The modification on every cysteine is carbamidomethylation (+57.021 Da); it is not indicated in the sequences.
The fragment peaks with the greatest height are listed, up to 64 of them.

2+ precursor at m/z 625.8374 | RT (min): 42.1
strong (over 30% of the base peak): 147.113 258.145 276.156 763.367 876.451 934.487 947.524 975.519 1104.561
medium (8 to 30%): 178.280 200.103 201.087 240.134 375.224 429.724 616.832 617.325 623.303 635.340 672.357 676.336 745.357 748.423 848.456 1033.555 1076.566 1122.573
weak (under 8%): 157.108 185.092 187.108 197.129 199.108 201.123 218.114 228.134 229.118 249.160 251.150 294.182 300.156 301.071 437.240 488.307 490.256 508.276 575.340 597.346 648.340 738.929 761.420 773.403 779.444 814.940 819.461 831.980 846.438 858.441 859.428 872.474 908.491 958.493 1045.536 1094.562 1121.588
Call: RWFWSIVEK - almost certain, 99%
PTMs: none
Molecular formula: C62H87N15O13
Theoretical neutral mass: 1249.6608 Da
Error: -0.4 ppm
Bond coverage: 8 of 8
Neutral mass: 1249.660 Da
Matched peaks: 147.113: y1, 201.123: internal-SI, 229.118: internal-VE, 258.145: y2-H2O, 276.156: y2, 375.224: y3, 429.724: b6-H2O²⁺, 488.307: y4, 490.256: b3, 575.340: y5, 616.832: precursor-H2O²⁺, 617.325: precursor-NH3²⁺, 648.340: a4, 676.336: b4, 745.357: b5-H2O, 761.420: y6, 763.367: b5, 848.456: a6, 858.441: b6-H2O, 859.428: b6-NH3, 876.451: b6, 908.491: y7, 947.524: a7, 958.493: b7-NH3, 975.519: b7, 1076.566: y8-H2O, 1094.562: y8, 1104.561: b8
Likely co-fragmented peptide: TPLPPELADVQA, 2+, precursor 625.83. Ions: 199.108: b2, 218.114: y2, 635.340: b6, 748.423: b7, 819.461: b8, 934.487: b9, 1033.555: b10

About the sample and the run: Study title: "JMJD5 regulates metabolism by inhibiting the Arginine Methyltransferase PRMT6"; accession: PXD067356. The study's record names Homo sapiens and Mus musculus. Sample conditions: genotype: JMJD5 catalytically dead mutant. The digest was prepared with trypsin. The fragmentation method was HCD, and the measurements were made on Orbitrap Fusion Lumos.